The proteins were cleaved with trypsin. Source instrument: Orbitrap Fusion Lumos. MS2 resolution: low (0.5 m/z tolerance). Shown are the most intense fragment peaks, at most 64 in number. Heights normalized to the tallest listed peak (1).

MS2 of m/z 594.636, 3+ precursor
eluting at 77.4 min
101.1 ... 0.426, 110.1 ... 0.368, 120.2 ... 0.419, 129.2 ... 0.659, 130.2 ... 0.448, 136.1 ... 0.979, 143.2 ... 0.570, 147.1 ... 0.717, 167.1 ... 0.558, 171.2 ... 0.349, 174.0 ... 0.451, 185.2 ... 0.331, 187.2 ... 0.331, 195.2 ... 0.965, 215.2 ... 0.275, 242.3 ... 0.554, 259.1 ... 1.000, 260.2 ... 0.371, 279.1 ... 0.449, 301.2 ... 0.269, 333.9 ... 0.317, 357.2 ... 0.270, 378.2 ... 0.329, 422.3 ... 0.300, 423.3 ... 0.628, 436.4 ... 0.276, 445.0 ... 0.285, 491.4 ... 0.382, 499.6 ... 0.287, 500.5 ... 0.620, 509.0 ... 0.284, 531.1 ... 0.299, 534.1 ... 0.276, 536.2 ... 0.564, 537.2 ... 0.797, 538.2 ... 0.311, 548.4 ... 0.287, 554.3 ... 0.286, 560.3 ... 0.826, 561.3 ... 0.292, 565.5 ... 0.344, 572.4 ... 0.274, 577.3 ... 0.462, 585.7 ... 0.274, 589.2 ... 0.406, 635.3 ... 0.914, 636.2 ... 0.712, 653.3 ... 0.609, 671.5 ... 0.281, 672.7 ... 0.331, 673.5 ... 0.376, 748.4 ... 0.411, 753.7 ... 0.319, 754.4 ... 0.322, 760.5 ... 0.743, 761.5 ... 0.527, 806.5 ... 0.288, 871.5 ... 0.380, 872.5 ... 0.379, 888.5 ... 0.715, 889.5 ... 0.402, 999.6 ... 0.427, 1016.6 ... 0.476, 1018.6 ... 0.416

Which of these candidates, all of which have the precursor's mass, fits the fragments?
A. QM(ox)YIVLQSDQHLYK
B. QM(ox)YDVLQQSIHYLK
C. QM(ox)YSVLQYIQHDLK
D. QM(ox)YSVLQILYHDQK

It is B, QM(ox)YDVLQQSIHYLK.

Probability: 99%
Identified fragments:
a1 101.1
imm. H 110.1
imm. Y 136.1
y1 147.1
y2-H2O 242.3
y3 423.3
y7²⁺ 445.0
y8²⁺ 509.0
b4-H2O 536.2
b4 554.3
y4 560.3
y4 iso1 561.3
y9²⁺ 565.5
b5-H2O 635.3
b5 653.3
b11-H2O²⁺ 671.5
y11²⁺ 672.7
y5 673.5
b6-H2O 748.4
y6 760.5
y7 888.5
y7 iso1 889.5
y8 1016.6